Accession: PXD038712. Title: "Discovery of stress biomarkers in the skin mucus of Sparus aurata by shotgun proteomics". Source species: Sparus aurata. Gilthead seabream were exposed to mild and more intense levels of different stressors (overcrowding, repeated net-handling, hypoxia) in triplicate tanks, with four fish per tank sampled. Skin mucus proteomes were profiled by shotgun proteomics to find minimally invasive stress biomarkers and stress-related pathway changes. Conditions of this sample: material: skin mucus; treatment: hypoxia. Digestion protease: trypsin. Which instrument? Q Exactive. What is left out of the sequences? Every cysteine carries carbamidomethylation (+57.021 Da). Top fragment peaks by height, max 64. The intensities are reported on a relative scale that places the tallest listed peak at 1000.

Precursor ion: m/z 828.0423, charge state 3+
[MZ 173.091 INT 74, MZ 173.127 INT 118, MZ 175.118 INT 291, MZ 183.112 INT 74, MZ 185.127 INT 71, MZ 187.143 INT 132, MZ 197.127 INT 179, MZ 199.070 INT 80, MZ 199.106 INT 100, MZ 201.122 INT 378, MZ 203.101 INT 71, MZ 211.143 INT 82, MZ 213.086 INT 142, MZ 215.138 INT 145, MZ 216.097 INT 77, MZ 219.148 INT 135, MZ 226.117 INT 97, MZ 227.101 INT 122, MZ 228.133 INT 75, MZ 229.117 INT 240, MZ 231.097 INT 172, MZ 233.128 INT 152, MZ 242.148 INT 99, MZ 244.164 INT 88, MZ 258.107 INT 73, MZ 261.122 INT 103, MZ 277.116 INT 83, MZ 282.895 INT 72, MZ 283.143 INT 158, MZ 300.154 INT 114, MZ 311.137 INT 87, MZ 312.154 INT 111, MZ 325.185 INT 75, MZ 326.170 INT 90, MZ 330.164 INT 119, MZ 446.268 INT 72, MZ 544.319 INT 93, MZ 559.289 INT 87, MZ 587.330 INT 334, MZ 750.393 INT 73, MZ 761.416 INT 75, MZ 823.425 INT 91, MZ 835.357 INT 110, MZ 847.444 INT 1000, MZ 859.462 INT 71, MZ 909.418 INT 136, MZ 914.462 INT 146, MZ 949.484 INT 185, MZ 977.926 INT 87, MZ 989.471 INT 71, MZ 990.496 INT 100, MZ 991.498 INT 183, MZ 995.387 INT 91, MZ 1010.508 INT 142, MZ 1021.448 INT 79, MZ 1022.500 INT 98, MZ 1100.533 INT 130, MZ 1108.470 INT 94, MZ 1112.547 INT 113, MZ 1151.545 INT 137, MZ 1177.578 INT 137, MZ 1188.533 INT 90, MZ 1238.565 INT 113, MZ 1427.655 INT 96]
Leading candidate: AGSMLVYNCPESYYPYPAMIR
Posterior probability: 0.90
Elemental formula: C112H164N26O32S3
Calculated mass: 2481.1167 Da
Error: -4.7 ppm
Matched intensity: 24%
Bonds covered: 7 of 20
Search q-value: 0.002
Protein match: C3/C5 convertase (LOC115594248, A0A671VFB9)
Taxon: Sparus aurata
Stretches of unproven order: A1-S3, M4-V6, Y7-Y13, P17-I20
Assignments: 847.44 = y7, 587.33 = y5, 175.12 = y1, 1010.51 = y8, 559.29 = b6, 216.10 = b3, 750.39 = y6